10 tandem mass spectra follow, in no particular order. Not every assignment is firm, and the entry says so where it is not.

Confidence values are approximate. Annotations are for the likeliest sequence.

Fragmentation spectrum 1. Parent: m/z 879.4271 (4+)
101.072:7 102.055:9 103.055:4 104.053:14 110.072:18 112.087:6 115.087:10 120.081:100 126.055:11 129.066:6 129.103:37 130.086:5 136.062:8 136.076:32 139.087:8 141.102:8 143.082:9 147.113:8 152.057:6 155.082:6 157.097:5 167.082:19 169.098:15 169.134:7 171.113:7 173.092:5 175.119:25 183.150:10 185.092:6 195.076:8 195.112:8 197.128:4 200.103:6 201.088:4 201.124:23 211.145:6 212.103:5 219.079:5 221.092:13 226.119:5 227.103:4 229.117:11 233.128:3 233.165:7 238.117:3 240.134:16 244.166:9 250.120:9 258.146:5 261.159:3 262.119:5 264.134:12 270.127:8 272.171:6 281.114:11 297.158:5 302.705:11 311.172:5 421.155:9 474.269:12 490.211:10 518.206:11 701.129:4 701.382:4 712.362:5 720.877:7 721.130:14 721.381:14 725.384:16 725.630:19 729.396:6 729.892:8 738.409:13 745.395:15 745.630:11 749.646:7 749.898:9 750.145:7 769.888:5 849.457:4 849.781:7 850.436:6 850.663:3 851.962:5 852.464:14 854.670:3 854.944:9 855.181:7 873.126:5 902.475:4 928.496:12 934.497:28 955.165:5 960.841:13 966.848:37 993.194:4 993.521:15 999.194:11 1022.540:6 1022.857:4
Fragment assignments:
175.12	y1 +R
474.27	y4 +PTT
852.46	y8
738.41	y14^2+
851.96	y16^2+ +NL
849.46	y24^3+
873.13	y25^3+ +A
934.50	y27^3+ +PS
966.85	y28^3+ +P
999.19	y29^3+ +P
221.09	b2 +YG
729.40	y14-18^2+
729.89	y14-17^2+
421.16	b4-98
518.21	b5-98
854.67	precursor-98^4+
104.05	immonium M
110.07	immonium H
112.09	immonium R-17
136.08	immonium Y
Possible peptides:
  YGMS[Phospho]PPPSATGSRPAHHNLPPVSSRPPPSPTTR with an M+1 precursor (more likely than not)
  YGMSPPPS[Phospho]ATGSRPAHHNLPPVSSRPPPSPTTR with an M+1 precursor (less likely)
  YGMSPPPSATGS[Phospho]RPAHHNLPPVSSRPPPSPTTR with an M+1 precursor (less likely)
The doubt is over which residue is modified.
Protein match: EF hand domain-containing protein (pef-1, V5IQJ2) | Organism: Neurospora crassa

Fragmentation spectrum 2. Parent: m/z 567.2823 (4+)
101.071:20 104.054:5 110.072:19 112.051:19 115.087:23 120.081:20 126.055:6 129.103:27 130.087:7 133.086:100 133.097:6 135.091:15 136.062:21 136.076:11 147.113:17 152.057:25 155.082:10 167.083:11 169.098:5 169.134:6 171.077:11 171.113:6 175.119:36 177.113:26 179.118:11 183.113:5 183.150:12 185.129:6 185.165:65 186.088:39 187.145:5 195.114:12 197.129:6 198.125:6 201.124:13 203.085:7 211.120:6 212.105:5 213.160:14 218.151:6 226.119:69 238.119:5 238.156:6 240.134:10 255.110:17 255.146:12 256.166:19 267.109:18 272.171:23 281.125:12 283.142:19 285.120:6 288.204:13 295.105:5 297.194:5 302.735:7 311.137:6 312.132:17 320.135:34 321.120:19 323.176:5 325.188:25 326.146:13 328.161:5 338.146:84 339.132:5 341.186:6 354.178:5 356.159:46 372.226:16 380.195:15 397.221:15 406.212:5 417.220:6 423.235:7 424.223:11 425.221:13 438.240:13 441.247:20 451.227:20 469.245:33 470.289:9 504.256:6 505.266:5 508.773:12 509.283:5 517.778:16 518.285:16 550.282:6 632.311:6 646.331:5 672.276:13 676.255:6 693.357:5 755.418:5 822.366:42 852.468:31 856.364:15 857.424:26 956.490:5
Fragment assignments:
175.12	y1 +R
417.22	y4 +GGQ
504.26	y5 +S
632.31	y6 +Q
857.42	y8 +PQ
956.49	y9 +V
197.13	b2 +VP
179.12	b2-18
672.28	b7-18
856.36	b9-18
169.13	a2
101.07	immonium Q
Possible peptides:
  VPS[Phospho]PAASPSPIPQVPQQSGGQR with an M+1 precursor (about even)
  VPSPAAS[Phospho]PSPIPQVPQQSGGQR with an M+1 precursor (less likely)
  VPSPAASPS[Phospho]PIPQVPQQSGGQR with an M+1 precursor (less likely)
The doubt is over which residue is modified.

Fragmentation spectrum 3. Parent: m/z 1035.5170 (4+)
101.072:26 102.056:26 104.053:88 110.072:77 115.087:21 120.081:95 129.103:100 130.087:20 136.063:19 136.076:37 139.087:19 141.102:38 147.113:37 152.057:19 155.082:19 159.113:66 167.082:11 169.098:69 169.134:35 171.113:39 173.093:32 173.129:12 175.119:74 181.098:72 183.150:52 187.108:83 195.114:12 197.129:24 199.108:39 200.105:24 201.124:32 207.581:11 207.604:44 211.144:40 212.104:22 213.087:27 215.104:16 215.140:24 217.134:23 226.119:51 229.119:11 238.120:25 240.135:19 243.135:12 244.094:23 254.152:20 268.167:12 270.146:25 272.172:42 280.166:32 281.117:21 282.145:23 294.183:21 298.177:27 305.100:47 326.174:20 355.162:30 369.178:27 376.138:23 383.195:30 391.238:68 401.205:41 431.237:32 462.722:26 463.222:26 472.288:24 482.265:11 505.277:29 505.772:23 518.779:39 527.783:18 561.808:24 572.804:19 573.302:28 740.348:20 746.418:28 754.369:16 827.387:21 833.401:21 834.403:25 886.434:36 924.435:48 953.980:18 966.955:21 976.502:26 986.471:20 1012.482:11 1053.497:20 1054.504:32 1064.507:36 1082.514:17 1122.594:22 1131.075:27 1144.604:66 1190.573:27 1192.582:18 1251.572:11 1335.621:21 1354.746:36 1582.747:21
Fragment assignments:
147.11	y1 +K
294.18	y2 +F
391.24	y3 +P
505.28	y4 +N
746.42	y7 +GAL
976.50	y9 +TE
1144.60	y11 +PA
572.80	y11^2+
1354.75	y13 +PL
211.14	b2 +IP
268.17	b3 +G
482.27	b5 +VD
1251.57	b12
129.10	y1-18
130.09	y1-17
886.43	b9-98
183.15	a2
101.07	immonium Q
102.06	immonium E
120.08	immonium F
573.30	y11^2+ M+1
Possible peptides:
  IPGVDFSTS[Phospho]PVATPTVATGAQTDFKVDPLPATEGALNPFK with an M+2 precursor (about even)
  IPGVDFS[Phospho]TSPVATPTVATGAQTDFKVDPLPATEGALNPFK with an M+2 precursor (less likely)
  IPGVDFST[Phospho]SPVATPTVATGAQTDFKVDPLPATEGALNPFK with an M+2 precursor (less likely)
The doubt is over which residue is modified.
Protein match: AMP-activated protein kinase glycogen-binding domain-containing protein (NCU03870, V5IM39) | Organism: Neurospora crassa

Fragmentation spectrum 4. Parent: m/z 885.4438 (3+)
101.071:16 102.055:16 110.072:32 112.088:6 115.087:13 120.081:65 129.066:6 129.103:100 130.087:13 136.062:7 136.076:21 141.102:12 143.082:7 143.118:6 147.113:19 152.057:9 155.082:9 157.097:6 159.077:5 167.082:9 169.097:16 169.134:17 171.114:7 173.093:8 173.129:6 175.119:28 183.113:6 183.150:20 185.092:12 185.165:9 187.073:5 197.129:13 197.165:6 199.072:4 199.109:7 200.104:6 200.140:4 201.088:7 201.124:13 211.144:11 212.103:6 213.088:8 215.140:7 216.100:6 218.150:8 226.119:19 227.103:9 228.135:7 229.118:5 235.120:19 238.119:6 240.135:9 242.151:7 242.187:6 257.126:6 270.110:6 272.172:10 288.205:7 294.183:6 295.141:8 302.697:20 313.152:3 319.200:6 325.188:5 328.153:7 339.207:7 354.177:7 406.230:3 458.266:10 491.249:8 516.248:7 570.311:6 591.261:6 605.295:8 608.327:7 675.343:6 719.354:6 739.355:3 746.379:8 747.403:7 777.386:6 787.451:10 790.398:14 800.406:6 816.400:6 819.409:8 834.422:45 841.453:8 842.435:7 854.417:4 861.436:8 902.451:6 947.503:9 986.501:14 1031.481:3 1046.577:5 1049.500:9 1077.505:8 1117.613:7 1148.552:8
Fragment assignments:
147.11	y1 +K
218.15	y2 +A
319.20	y3 +T
406.23	y4 +S
608.33	y6 +TT
834.42	y8 +PE
947.50	y9 +I
1046.58	y10 +V
1117.61	y11 +A
242.19	b2 +KL
458.27	b4 +TD
129.10	y1-18
130.09	y1-17
200.14	y2-18
201.12	y2-17
719.35	y7-18
242.15	internal-AAV
328.15	internal-PET
102.06	immonium E
110.07	immonium H
136.08	immonium Y
Possible peptides:
  KLTDY[Phospho]KSSPHVEAAVIPETTSTAK with an M+1 precursor (more likely than not)
  KLTDYKSS[Phospho]PHVEAAVIPETTSTAK with an M+1 precursor (less likely)
The doubt is over which residue is modified.
Protein match: 3-isopropylmalate dehydratase (leu-2, Q7RZ87) | Organism: Neurospora crassa

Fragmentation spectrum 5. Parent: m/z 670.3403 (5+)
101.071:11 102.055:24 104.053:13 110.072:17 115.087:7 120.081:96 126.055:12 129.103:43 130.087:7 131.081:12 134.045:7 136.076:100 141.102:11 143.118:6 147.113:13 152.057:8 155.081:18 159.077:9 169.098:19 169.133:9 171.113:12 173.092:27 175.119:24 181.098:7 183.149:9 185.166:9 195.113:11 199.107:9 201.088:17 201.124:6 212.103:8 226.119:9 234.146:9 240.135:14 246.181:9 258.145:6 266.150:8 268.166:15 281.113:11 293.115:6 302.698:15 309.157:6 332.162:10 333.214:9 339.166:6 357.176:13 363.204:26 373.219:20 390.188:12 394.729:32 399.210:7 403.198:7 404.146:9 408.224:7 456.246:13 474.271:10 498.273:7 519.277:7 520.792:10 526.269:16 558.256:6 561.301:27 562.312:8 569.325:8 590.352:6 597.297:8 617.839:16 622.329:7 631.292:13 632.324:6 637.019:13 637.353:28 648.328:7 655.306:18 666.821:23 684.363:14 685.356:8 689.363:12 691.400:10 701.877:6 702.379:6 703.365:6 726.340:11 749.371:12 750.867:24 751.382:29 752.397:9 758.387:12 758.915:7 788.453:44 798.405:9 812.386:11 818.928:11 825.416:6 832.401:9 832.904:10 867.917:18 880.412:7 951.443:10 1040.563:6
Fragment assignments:
147.11	y1 +K
234.15	y2 +S
333.21	y3 +V
590.35	y6 +SAV
691.40	y7 +T
788.45	y8 +P
394.73	y8^2+
666.82	b13^2+
750.87	b15^2+ +PA
832.40	b16^2+ +Y
867.92	b17^2+ +A
129.10	y1-18
130.09	y1-17
617.84	b13-98^2+
701.88	b15-98^2+
818.93	b17-98^2+
240.14	internal-APA
258.15	internal-SAV
266.15	internal-PAP
268.17	internal-AVP
332.16	internal-PAY
357.18	internal-PTSA
363.20	internal-PAPP
403.20	internal-PAYA
456.25	internal-PTSAV
526.27	internal-PPPAY
558.26	internal-PPAYE
655.31	internal-PPPAYE
102.06	immonium E
136.08	immonium Y
702.38	b15-98^2+ M+1
832.90	b16^2+ M+1
Possible peptides:
  SGKKS[Phospho]PAPPPAYAPAYAPPPAYEAVPTSAVVSK with an M+1 precursor (about even)
  S[Phospho]GKKSPAPPPAYAPAYAPPPAYEAVPTSAVVSK with an M+1 precursor (less likely)
  SGKKSPAPPPAY[Phospho]APAYAPPPAYEAVPTSAVVSK with an M+1 precursor (less likely)
The doubt is over which residue is modified.
Protein match: dolichyl-phosphate-mannose--protein mannosyltransferase (NCU01912, V5IRE4) | Organism: Neurospora crassa

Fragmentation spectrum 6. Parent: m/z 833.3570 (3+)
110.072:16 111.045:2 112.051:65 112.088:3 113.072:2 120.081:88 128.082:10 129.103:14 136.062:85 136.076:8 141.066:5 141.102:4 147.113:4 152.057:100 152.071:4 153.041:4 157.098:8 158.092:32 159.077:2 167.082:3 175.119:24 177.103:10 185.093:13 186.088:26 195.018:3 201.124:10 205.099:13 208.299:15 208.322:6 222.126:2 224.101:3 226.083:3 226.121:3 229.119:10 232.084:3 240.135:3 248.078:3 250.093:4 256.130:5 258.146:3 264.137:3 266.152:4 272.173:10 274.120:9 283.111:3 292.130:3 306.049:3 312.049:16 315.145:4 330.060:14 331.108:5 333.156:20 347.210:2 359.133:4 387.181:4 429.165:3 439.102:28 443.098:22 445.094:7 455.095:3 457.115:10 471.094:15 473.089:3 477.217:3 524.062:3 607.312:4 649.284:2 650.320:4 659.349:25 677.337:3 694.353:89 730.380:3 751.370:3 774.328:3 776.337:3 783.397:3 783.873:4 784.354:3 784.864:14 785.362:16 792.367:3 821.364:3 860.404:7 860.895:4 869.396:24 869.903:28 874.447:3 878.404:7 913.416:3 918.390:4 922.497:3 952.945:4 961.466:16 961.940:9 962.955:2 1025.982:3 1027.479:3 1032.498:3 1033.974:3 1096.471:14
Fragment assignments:
175.12	y1 +R
347.21	y3 +TA
659.35	y7
730.38	y8 +A
874.45	y10 +GS
961.47	y11 +S
1032.50	y12 +A
918.39	y21^2+
186.09	b2 +NA
333.16	b3 +F
477.22	b5 +GS
649.28	b15^2+
792.37	y19-98^2+
869.40	y21-98^2+
315.15	b3-18
158.09	a2
226.12	internal-APG
256.13	internal-SAP
274.12	internal-FGS-18
292.13	internal-FGS
110.07	immonium H
112.09	immonium R-17
120.08	immonium F
869.90	y21-98^2+ M+1
Possible peptides:
  NAFGSPSPGSGSGHGS[Phospho]ASGSAPGSATAR with an M+2 precursor (about even)

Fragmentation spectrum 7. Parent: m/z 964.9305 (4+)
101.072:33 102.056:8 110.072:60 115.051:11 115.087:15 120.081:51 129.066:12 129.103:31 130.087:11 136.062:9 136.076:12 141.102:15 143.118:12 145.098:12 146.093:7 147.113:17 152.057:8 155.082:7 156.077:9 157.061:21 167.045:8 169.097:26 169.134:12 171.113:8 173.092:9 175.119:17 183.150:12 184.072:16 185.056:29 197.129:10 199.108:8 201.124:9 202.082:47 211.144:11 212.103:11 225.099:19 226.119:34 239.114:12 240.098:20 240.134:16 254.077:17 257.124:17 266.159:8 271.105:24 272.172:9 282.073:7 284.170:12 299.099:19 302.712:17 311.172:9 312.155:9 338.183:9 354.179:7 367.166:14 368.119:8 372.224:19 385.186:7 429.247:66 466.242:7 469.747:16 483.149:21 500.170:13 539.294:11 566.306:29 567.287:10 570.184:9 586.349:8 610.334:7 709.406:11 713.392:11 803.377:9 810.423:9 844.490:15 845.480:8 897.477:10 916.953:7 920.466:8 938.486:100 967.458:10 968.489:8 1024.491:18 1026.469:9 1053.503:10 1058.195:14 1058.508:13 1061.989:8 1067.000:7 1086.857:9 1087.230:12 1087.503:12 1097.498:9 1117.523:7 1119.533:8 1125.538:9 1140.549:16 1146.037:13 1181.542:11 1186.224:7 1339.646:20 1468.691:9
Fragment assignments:
147.11	y1 +K
372.22	y3 +PQ
429.25	y4 +G
566.31	y5 +H
938.49	y8 +PQF
469.75	y8^2+
1053.50	y9 +D
1140.55	y10 +S
1339.65	y12 +AQ
1468.69	y13 +E
803.38	y14^2+ +H
1026.47	y19^2+
1061.99	y20^2+ +A
1097.50	y21^2+ +A
1146.04	y22^2+ +P
1181.54	y23^2+ +A
967.46	y28^3+
1086.86	y32^3+
202.08	b2 +SN
129.10	y1-18
130.09	y1-17
184.07	b2-18
185.06	b2-17
271.11	b3-98
500.17	b5-98
141.10	internal-AP-28
143.12	internal-GI-28
155.08	internal-GP
169.10	internal-AP
169.13	internal-PV-28
171.11	internal-GI
197.13	internal-PV
225.10	internal-SH
226.12	internal-PQ
240.13	internal-APA
311.17	internal-APAA
312.16	internal-PVD
101.07	immonium Q
102.06	immonium E
110.07	immonium H
120.08	immonium F
Possible peptides:
  SNS[Phospho]NDSTGIARPVDAPAASNASSHEAQSDPQFHGPQK with an M+1 precursor (about even)
  SNSNDS[Phospho]TGIARPVDAPAASNASSHEAQSDPQFHGPQK with an M+1 precursor (less likely)
  SNSNDST[Phospho]GIARPVDAPAASNASSHEAQSDPQFHGPQK with an M+1 precursor (less likely)
The doubt is over which residue is modified.
Protein match: Homoserine O-acetyltransferase (met-5, Q1K8F9) | Organism: Neurospora crassa

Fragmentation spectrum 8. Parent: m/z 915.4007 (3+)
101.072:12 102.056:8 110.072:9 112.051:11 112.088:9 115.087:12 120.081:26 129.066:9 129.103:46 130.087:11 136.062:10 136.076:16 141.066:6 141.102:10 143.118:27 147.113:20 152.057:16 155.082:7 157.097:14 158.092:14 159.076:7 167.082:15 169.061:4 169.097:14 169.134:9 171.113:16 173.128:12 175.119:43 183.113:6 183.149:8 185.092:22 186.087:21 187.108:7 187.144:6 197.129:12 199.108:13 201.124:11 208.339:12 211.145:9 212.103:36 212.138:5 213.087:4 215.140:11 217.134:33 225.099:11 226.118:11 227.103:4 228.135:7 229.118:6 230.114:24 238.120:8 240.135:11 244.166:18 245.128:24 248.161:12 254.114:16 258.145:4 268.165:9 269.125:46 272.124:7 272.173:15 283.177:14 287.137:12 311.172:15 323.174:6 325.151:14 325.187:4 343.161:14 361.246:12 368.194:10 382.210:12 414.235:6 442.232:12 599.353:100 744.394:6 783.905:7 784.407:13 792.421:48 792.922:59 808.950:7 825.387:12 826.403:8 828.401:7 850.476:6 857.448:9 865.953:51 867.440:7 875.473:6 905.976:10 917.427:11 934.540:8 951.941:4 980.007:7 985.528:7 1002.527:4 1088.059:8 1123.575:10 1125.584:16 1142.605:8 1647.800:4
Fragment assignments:
147.11	y1 +K
248.16	y2 +T
361.25	y3 +L
850.48	y7
825.39	y14^2+
917.43	y16^2+ +PS
129.07	b2 +GA
230.11	b3 +T
129.10	y1-18
130.09	y1-17
951.94	y17-98^2+
212.10	b3-18
311.17	b4-18
368.19	b5-18
101.07	a2
102.06	immonium E
112.09	immonium R-17
120.08	immonium F
Possible peptides:
  GATVGVEES[Phospho]PSPAEEEEDRAFDLTK with an M+1 precursor (more likely than not)
  GATVGVEESPS[Phospho]PAEEEEDRAFDLTK with an M+1 precursor (less likely)
The doubt is over which residue is modified.
Protein match: FKH1 (NCU00019, Q7RY86) | Organism: Neurospora crassa

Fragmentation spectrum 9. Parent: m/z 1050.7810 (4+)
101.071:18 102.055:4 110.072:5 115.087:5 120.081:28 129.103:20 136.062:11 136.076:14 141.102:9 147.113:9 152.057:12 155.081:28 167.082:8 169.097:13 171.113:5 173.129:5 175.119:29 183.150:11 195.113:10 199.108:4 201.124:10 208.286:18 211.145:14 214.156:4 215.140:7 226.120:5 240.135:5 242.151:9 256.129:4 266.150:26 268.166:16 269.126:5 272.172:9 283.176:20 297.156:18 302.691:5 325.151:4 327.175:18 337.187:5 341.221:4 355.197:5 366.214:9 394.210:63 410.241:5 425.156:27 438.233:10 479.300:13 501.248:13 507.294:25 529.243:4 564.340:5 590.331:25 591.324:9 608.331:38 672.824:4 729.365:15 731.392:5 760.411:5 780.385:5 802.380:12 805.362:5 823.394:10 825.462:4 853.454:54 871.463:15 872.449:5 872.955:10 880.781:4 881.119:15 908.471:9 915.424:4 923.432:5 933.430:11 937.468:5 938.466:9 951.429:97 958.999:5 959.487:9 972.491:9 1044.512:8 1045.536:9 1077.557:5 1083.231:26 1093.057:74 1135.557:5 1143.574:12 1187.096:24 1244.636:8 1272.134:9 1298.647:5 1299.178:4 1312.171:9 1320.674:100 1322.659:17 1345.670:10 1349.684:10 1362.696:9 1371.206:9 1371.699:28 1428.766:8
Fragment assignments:
175.12	y1 +R
1077.56	y10
1362.70	y13 +PTS
872.96	y16^2+ +PER
908.47	y17^2+ +A
959.00	y18^2+ +T
1044.51	y20^2+ +GN
1093.06	y21^2+ +P
1143.57	y22^2+ +T
1187.10	y23^2+ +S
1272.13	y25^2+ +GL
1320.67	y26^2+ +P
880.78	y26^3+
1371.21	y27^2+ +T
1083.23	y32^3+
425.16	b3 +SRT[Phospho]
951.43	b8
672.82	b12^2+
729.37	b13^2+ +L
1345.67	y13-17
1312.17	y26-17^2+
327.18	b3-98
805.36	b7-18
853.45	b8-98
933.43	b8-18
923.43	a8
141.10	internal-PA-28
155.08	internal-PG
169.10	internal-PA
171.11	internal-GL
173.13	internal-LS-28
195.11	internal-PP
199.11	internal-TP
201.12	internal-LS
214.16	internal-LQ-28
215.14	internal-TL
226.12	internal-QP
242.15	internal-LQ
256.13	internal-TPG
266.15	internal-PPA
268.17	internal-PGL
269.13	internal-PGN
297.16	internal-PAQ
341.22	internal-GLGL
355.20	internal-PGLS
394.21	internal-QPPA
410.24	internal-PAQL
507.29	internal-PPAQL
101.07	immonium Q
102.06	immonium E
120.08	immonium F
881.12	y26^3+ M+1
1371.70	y27^2+ M+1
Possible peptides:
  SRT[Phospho]PSTLQPPAQLTPGLSTPGNTAPERPTSGLGLESFAQR with an M+2 precursor (about even)
  S[Phospho]RTPSTLQPPAQLTPGLSTPGNTAPERPTSGLGLESFAQR with an M+2 precursor (about even)
The doubt is over which residue is modified.
Protein match: FHF complex subunit HOOK-interacting protein C-terminal domain-containing protein (NCU08869, Q7S795) | Organism: Neurospora crassa

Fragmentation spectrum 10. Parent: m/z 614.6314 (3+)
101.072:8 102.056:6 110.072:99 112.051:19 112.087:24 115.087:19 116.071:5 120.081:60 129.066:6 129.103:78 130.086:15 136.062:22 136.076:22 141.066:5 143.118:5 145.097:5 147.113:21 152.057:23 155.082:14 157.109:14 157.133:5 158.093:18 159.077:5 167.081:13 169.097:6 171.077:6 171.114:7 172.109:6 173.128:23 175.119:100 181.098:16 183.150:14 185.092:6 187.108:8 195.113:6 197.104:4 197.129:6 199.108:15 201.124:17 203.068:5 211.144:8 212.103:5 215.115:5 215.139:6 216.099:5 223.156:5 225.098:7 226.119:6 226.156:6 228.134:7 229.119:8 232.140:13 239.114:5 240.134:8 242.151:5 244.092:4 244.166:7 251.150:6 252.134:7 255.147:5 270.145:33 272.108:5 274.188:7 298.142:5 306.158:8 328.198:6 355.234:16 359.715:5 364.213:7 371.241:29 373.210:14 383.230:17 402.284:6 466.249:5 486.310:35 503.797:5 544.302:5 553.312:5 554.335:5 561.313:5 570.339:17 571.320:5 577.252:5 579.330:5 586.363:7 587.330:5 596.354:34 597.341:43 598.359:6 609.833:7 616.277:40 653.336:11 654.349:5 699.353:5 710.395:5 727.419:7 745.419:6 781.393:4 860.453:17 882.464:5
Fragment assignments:
175.12	y1 +R
274.19	y2 +V
402.28	y3 +K
745.42	y6 +DDL
373.21	y6^2+
860.45	y7 +D
466.25	y8^2+ +A
157.11	y1-18
158.09	y1-17
727.42	y6-18
364.21	y6-18^2+
577.25	b5-18
112.09	immonium R-17
Possible peptides:
  ARS[Phospho]LSLDSADDDLKVR with an M+1 precursor (about even)
  ARSLS[Phospho]LDSADDDLKVR with an M+1 precursor (less likely)
The doubt is over which residue is modified.

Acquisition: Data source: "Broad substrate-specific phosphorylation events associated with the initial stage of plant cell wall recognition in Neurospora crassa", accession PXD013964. Sample origin: Neurospora crassa. Protein digestion was performed with trypsin. For these measurements the instrument was Q Exactive.